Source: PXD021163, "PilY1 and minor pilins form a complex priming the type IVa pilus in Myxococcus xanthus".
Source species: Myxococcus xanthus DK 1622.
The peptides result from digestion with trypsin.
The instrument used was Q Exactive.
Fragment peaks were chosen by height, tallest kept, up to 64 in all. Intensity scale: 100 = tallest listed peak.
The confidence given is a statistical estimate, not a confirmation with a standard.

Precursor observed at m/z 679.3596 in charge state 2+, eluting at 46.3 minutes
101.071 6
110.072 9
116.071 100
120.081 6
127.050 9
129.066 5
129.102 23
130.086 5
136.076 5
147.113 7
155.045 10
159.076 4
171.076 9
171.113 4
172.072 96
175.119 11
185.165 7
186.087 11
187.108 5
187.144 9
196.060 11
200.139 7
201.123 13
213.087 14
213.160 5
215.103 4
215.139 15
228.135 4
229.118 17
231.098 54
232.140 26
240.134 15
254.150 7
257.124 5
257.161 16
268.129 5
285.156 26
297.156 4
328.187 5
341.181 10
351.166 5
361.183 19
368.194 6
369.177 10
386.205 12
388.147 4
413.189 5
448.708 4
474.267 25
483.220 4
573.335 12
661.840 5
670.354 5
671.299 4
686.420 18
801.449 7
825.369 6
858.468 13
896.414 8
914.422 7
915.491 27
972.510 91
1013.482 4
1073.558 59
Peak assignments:
mz,ion
175.119,y1
232.140,y2
361.183,y3
474.267,y4
573.335,y5
686.420,y6
801.449,y7
858.468,y8
915.491,y9
972.510,y10
1073.558,y11
172.072,b2
285.156,b3
386.205,b4
155.045,b2-NH3
268.129,b3-NH3
368.194,b4-H2O
369.177,b4-NH3
483.220,b6-NH3
257.161,a3
670.354,p-H2O++
159.076,int(TG)
185.165,int(LV-CO)
187.144,int(LT-CO)
200.139,int(NL-CO)
201.123,int(DL-CO)
213.160,int(LV)
215.139,int(LT)
228.135,int(NL)
229.118,int(DL)
328.187,int(DLV)
Ranking: {"GNLTGGGDLVIEGR": 0.99}
Monoisotopic mass: 1356.6997 Da; Mass error: +3.6 ppm; Backbone bonds with an ion: 12 of 13; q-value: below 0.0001; Protein: Bactofilin BacN (bacN, Q1D3H0); Protein positions: 17-30; Observed mass: 1356.705 Da; Residues the ladder does not order: G1-N2